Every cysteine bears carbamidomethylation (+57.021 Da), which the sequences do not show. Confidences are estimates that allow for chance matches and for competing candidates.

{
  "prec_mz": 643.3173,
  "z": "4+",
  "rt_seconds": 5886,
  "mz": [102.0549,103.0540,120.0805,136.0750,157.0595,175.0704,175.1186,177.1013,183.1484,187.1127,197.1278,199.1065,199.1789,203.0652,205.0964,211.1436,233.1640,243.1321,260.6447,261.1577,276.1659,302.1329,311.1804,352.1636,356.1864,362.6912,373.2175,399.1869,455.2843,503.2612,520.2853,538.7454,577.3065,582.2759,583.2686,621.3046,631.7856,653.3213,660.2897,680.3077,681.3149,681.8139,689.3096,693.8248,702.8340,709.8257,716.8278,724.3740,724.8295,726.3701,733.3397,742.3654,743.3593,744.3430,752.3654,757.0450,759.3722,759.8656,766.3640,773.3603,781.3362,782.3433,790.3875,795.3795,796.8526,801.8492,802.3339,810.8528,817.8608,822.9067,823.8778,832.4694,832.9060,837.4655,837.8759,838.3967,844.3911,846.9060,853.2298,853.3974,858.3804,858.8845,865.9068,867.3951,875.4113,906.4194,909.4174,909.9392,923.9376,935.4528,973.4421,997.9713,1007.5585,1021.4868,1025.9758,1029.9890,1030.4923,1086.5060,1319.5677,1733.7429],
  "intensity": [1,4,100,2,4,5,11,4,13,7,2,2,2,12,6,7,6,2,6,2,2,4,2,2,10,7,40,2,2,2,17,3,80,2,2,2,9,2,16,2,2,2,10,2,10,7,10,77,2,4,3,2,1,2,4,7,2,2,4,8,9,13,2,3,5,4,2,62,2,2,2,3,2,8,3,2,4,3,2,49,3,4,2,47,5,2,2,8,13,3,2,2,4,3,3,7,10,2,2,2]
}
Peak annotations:
mz,ion
175.1186,y1 +R
276.1659,y2 +T
373.2175,y3 +P
187.1127,y3^2
520.2853,y4 +F
260.6447,y4^2
577.3065,y5 +G
724.3740,y6 +F
362.6912,y6^2
837.4655,y7 +I
1007.5585,y9 +GL
973.4421,y18^2
1029.9890,y19^2 +I
203.0652,b2 +SD
302.1329,b3 +V
399.1869,b4 +P
503.2612,y4-17
175.0704,a2
177.1013,int FG-28
183.1484,int PI-28
197.1278,int VP
199.1065,int PT
205.0964,int FG
211.1436,int PI
233.1640,int IF-28
243.1321,int IE
261.1577,int IF
352.1636,int FGF
102.0549,immonium E
120.0805,immonium F
1030.4923,y19^2 isotope
Rank 1: SDVPIIESAQLADADGLIFGFPTR and a calcium ion in place of two protons (+37.947 Da), position not fixed by the fragments (very likely)
Protein match: NAD(P)H dehydrogenase (quinone) (AXG93_4085s1300, A0A176WHV2)
Position in protein: 58-81
Protein's organism: Marchantia polymorpha

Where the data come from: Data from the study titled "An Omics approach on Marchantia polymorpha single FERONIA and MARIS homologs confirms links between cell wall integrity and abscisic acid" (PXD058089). Source species: Marchantia polymorpha. Sample conditions: run type: fraction series; material: thallus with rhizoids; pooled conditions: Tak-1, Tak-2, Mpfer-1, Mpmri-1; extract: strong cation exchange fractionation; fraction: SCX fraction 7. Proteolysis was carried out with trypsin. Spectra from Q Exactive Plus, fragmentation method HCD.